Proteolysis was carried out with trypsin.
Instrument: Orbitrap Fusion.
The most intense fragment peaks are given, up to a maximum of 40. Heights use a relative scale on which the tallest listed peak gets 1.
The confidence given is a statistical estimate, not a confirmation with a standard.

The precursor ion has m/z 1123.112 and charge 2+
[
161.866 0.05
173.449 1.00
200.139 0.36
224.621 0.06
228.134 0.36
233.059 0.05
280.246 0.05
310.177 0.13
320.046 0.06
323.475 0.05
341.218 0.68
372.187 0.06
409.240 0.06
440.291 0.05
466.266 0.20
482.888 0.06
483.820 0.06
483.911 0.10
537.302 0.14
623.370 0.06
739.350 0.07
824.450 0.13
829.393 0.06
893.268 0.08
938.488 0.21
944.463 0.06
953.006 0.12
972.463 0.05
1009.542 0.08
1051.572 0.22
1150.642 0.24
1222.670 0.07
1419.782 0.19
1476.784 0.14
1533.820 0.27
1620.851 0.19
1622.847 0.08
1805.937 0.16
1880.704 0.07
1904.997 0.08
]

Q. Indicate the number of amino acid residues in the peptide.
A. Residues: 23.

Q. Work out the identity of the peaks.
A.
y2 +YK 310.18
y3 +V 409.24
y4 +G 466.27
y5 +A 537.30
y8 +SSL 824.45
y9 +N 938.49
y10 +I 1051.57
y11 +V 1150.64
y14 +PTA 1419.78
y15 +G 1476.78
y16 +G 1533.82
y17 +S 1620.85
y19 +GQ 1805.94
y20 +V 1905.00
y20^2 953.01
y21^2 +I 1009.54
b2 +NI 228.13
b3 +I 341.22
b4 +V 440.29
a2 200.14
internal VGQS 372.19

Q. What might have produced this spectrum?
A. NIIVGQSGGPTAVINSSLAGVYK [99%]

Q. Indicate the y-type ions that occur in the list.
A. y2, y3, y4, y5, y8, y9, y10, y11, y14, y15, y16, y17, y19, y20 and y21.

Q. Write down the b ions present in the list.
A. b2, b3 and b4.